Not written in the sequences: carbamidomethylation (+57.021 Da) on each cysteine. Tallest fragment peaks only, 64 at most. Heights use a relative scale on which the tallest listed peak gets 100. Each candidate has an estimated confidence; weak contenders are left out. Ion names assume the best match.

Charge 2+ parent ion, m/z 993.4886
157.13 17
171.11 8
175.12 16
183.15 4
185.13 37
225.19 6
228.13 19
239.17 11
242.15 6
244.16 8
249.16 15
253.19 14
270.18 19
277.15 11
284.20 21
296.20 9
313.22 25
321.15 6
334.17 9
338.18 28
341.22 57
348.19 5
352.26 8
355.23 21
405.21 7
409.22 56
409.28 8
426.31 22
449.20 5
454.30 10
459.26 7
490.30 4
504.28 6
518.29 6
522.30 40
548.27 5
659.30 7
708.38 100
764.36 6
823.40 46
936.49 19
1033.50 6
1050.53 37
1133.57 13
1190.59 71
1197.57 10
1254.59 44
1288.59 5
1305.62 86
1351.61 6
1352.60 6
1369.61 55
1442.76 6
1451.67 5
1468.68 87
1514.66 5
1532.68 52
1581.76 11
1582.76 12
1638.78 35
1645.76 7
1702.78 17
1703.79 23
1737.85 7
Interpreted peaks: 708.38 = y5; 1468.68 = y12-CH4SO; 1305.62 = y11-CH4SO; 1190.59 = y10-CH4SO; 341.22 = b4; 409.22 = y3; 1369.61 = y11; 1532.68 = y12; 823.40 = y6; 1254.59 = y10; 522.30 = y4; 1050.53 = y8; 185.13 = b2; 1638.78 = y14-CH4SO; 338.18 = y2; 313.22 = a4; 1703.79 = y14 isotope; 426.31 = a5; 284.20 = b3; 936.49 = y7; 228.13 = internal-NL; 270.18 = internal-VGL; 1702.78 = y14; 157.13 = a2; 175.12 = y1; 249.16 = internal-LY-CO; 1133.57 = y9-CH4SO; 1582.76 = y13-CH4SO isotope; 1581.76 = y13-CH4SO; 277.15 = internal-LY; 454.30 = b5; 1197.57 = y9; 334.17 = internal-GLY; 171.11 = internal-AV; 1737.85 = y15-CH4SO; 1645.76 = y13; 1033.50 = y8-NH3; 321.15 = y2-NH3; 1352.60 = y11-H2O isotope; 1351.61 = y11-H2O; 348.19 = internal-LAY; 1514.66 = y12-H2O; 449.20 = internal-GLYD
Sequences that fit:
1. LAVGLYDGM[+15.9949]NLDWLAYR - 0.99
Modifications: oxidation on M9 | Formula: C91H136N22O26S | Precursor error: -4.5 ppm | Share of listed intensity explained: 88% | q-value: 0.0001 | Order not shown by the fragments: L1-A2

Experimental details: Digestion protease: trypsin. The instrument in this experiment was Orbitrap Fusion Lumos; ions were fragmented by HCD.